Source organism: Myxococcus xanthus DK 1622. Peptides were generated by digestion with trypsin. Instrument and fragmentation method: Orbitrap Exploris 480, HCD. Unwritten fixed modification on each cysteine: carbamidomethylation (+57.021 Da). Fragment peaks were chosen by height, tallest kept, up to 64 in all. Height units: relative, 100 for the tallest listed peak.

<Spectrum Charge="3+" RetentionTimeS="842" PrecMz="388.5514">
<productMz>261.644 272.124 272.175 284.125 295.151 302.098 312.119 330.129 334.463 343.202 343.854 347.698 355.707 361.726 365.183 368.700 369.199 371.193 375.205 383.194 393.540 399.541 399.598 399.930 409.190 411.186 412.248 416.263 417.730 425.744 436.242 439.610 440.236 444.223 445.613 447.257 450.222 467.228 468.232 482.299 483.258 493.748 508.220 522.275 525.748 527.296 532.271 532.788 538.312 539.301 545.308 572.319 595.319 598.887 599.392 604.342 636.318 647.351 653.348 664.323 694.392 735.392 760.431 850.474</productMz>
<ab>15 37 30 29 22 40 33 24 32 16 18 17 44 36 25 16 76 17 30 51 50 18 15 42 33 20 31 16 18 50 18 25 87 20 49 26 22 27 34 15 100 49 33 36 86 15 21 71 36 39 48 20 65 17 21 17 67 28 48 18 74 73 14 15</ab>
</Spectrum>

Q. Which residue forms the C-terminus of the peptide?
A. Residue: arginine (R).

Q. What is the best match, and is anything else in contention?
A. VVDGVVKYER 99%

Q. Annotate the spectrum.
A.
* 467.23 = y3
* 595.32 = y4
* 694.39 = y5
* 347.70 = y5 2+
* 850.47 = y7
* 425.74 = y7 2+
* 483.26 = y8 2+
* 532.79 = y9 2+
* 371.19 = b4

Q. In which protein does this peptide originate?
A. Large ribosomal subunit protein bL27 (rpmA, Q1DC96), residues 62 to 71.